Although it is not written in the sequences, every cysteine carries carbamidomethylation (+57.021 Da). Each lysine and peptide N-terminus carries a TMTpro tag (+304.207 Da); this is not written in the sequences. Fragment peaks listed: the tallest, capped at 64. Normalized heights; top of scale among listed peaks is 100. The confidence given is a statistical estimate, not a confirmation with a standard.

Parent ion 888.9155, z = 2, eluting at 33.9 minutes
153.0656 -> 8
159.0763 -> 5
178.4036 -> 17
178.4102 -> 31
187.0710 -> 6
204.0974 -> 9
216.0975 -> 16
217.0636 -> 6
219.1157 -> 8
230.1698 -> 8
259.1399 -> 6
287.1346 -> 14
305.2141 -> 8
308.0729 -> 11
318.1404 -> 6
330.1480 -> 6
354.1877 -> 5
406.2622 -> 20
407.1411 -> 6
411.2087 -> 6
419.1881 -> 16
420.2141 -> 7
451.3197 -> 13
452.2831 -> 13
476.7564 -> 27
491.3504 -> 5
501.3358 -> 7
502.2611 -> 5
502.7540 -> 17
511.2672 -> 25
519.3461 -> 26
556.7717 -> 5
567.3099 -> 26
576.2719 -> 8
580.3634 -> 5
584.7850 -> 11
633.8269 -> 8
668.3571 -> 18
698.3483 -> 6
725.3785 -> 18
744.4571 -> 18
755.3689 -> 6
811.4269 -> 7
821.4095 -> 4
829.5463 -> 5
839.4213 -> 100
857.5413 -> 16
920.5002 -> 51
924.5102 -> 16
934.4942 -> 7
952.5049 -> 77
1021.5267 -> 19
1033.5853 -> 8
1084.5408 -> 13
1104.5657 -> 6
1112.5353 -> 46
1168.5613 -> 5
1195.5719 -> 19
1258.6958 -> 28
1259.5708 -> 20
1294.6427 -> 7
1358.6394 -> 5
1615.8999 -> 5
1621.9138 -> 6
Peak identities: {"y2 +AN": 204.0974, "y4 +GG": 318.1404, "y5 +T": 419.1881, "b1 +F": 452.2831, "b2 +D": 567.3099, "b3 +T": 668.3571, "b4 +G": 725.3785, "b5 +N": 839.4213, "b6 +L": 952.5049, "b7 +C": 1112.5353, "b8 +M(+15.99)": 1259.5708, "b9 +V": 1358.6394, "y2-17": 187.0710, "b5-18": 821.4095, "b6-18": 934.4942, "b8-64": 1195.5719, "b9-64": 1294.6427, "a5": 811.4269, "a6": 924.5102, "a7": 1084.5408, "TGG internal": 216.0975, "TGGA internal": 287.1346, "CM(+15.99)V internal": 407.1411, "tag ion": 305.2141}
Call: FDTGNLCM(+15.99)VTGGAN [very strong]
Modifications: oxidation on M8 | Formula: C67[13C]7H118N18[15N]2O26S2 | Calculated monoisotopic mass: 1775.8143 Da | Precursor mass error: +1.2 ppm | Backbone bonds with an ion: 11 of 13 | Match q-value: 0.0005 | Termini: one end was not made by the enzyme | Residues whose order the peaks leave open: A13-N14

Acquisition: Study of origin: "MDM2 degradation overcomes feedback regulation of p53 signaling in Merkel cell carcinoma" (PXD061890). Biological source: Homo sapiens. The digesting enzyme was trypsin. How were the spectra acquired? On Orbitrap Fusion Lumos, using HCD.